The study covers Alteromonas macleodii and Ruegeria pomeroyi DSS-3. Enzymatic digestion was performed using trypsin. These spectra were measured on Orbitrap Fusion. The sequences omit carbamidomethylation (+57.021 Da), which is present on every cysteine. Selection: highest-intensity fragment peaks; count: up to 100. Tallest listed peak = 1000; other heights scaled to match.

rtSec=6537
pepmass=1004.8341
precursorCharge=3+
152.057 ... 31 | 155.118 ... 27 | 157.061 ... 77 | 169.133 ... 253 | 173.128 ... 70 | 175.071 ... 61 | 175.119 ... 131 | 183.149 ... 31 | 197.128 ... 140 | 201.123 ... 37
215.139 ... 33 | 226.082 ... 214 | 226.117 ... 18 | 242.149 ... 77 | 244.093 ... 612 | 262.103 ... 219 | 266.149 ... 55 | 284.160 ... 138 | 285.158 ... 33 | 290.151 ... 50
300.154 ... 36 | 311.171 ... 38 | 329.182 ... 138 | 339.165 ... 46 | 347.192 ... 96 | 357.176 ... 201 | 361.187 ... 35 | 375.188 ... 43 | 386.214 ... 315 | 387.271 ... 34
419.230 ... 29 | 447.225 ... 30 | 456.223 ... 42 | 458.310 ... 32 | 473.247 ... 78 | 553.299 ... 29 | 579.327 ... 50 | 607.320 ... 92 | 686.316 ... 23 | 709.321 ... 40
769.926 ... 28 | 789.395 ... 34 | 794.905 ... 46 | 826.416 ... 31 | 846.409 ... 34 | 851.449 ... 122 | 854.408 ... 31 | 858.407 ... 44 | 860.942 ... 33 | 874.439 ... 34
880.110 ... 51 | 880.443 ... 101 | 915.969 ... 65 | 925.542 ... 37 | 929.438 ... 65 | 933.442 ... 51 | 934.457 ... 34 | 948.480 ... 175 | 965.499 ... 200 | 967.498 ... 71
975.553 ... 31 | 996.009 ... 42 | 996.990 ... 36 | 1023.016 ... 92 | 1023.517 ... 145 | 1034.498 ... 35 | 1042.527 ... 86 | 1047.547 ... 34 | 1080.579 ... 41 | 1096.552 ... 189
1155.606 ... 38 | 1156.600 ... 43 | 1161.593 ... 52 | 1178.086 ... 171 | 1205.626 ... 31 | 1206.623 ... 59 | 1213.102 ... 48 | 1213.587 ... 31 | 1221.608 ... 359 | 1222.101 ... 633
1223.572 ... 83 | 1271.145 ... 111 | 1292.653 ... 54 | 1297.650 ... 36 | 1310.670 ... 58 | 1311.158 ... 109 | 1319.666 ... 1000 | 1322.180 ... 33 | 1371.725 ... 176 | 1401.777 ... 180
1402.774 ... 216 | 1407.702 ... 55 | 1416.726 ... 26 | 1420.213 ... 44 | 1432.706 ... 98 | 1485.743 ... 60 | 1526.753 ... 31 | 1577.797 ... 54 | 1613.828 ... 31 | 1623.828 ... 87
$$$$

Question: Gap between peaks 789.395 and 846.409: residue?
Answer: Measured gap 57.014 versus residue mass 57.021: a match to glycine (G).

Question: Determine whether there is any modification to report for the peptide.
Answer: No, nothing to report.

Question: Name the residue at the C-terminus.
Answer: Arginine, written R.

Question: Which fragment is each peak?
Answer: 175.119 [y1 +R] | 473.247 [y4 +PSN] | 789.395 [y7 +TTN] | 846.409 [y8 +G] | 933.442 [y9 +S] | 1034.498 [y10 +T] | 1432.706 [y14] | 794.905 [y15²⁺ +R] | 851.449 [y16²⁺ +L] | 915.969 [y17²⁺ +E] | 965.499 [y18²⁺ +V] | 1023.016 [y19²⁺ +D] | 1096.552 [y20²⁺ +F] | 1178.086 [y21²⁺ +Y] | 1221.608 [y22²⁺ +S] | 1271.145 [y23²⁺ +V] | 1319.666 [y24²⁺ +P] | 175.071 [b2 +SS] | 262.103 [b3 +S] | 375.188 [b4 +L] | 456.223 [y4-NH3] | 1213.102 [y22-NH3²⁺] | 1310.670 [y24-H2O²⁺] | 1311.158 [y24-NH3²⁺] | 157.061 [b2-H2O] | 244.093 [b3-H2O] | 357.176 [b4-H2O] | 553.299 [b6-H2O] | 347.192 [a4] | 169.133 [int(PV-CO)] | 173.128 [int(SL-CO)] | 197.128 [int(PV)] | 201.123 [int(SL)] | 266.149 [int(PVS-H2O)] | 284.160 [int(PVS)] | 447.225 [int(PVSY)] | 709.321 [int(PVSYFD)] | 1023.517 [y19²⁺ iso1] | 1222.101 [y22²⁺ iso1]

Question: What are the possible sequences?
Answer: SSSLPVSYFDVELRPISTTSGTTNPSNR (prob. 0.99)